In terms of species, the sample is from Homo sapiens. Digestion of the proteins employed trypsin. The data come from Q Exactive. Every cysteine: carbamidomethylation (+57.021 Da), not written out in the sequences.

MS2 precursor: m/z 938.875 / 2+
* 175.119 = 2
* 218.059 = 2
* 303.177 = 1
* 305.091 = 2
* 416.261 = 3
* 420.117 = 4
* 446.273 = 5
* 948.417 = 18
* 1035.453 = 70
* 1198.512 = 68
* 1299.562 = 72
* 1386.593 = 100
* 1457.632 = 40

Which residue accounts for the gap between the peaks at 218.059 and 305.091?
They sit 87.032 apart, and that matches serine (S) (residue mass 87.032).

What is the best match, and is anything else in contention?
  CGSDASTYSNECELQR - high

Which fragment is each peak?
175.12: y1, 303.18: y2, 416.26: y3, 948.42: y7, 1035.45: y8, 1198.51: y9, 1299.56: y10, 1386.59: y11, 1457.63: y12, 218.06: b2, 305.09: b3, 420.12: b4